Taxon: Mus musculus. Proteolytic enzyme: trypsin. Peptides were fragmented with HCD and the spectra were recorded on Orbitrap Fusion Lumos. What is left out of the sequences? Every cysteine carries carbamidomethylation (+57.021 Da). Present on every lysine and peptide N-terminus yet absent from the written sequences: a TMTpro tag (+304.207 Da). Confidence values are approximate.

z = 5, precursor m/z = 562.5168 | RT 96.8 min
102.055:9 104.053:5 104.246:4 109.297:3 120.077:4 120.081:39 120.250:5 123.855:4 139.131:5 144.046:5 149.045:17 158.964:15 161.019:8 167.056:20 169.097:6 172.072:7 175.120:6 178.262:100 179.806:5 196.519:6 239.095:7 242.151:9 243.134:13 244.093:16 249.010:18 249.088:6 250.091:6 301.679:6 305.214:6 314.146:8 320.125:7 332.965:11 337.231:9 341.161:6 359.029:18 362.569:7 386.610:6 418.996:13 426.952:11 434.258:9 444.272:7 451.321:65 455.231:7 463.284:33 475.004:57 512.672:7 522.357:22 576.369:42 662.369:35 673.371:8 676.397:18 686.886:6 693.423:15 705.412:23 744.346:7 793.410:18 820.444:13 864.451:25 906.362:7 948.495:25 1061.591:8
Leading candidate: GTLEDQIIQANPALEAFGNAK
Chance of being right: 90%
PTMs: only the fixed ones
Formula: C112[13C]14H204N28[15N]4O39
Precursor error: +5.7 ppm
Cleavages seen: 9 of 20
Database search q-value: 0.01
Marked peaks: imm. E = 102.055, imm. F = 120.081, cleaved tag = 305.214, internal QAN = 314.146, y1 = 451.321, b2 = 463.284, y2 = 522.357, b3 = 576.369, y4-17 = 676.397, y4 = 693.423, b4 = 705.412, b5 = 820.444, b6 = 948.495, b7 = 1061.591